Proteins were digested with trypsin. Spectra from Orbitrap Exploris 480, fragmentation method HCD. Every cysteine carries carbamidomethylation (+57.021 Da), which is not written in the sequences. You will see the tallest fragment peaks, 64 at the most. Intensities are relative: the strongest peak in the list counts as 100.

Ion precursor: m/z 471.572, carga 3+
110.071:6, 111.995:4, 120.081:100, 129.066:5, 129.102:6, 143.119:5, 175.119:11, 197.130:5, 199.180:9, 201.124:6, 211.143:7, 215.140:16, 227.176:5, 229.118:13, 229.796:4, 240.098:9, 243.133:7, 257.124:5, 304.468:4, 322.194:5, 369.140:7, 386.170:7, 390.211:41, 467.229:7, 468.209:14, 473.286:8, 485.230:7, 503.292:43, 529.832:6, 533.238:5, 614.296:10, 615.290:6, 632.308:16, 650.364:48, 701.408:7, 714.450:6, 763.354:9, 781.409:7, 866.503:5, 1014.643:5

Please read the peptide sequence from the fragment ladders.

Since the precursor at m/z 471.572 has charge 3+, its neutral mass is 1411.694 Da.

We read the y series from the C-terminus, starting from water plus a proton (19.018):
y1 175.119: +156.101 = R
y3 390.211: +215.092 = a gap that could be N + T, or Q + S
y4 503.292: +113.081 = L/I
y5 650.364: +147.072 = F
y6 781.409: +131.045 = M
Delta (MH+ - last y): 631.29 = an open gap

The b series is read from the N-terminus and starts from a proton (1.007):
b2 257.124: +256.117 = maybe Q + Q
b3 386.170: +129.046 = E
b4 485.230: +99.060 = V
b5 632.308: +147.078 = F
b6 763.354: +131.046 = M

Reading, N- to C-terminus: [256.117 Da]EVFMFL[215.092 Da]R (unresolved stretches are given as masses). L = Leu or Ile.

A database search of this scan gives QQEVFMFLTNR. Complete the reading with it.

QQ accounts for the 256.117 gap (calc. 256.117).
TN accounts for the 215.092 gap (calc. 215.091).
Calculated mass 1411.692 Da; observed 1411.694 Da.

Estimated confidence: 99%
Interpreted peaks:
mz,ion
120.08,immonium F
175.12,y1
197.13,int. LT-H2O
201.12,int. EV-CO
215.14,int. LT
229.12,int. EV
240.10,b2-NH3
257.12,b2
369.14,b3-NH3
386.17,b3
390.21,y3
467.23,b4-H2O
468.21,b4-NH3
485.23,b4
503.29,y4
614.30,b5-H2O
632.31,b5
650.36,y5
763.35,b6
781.41,y6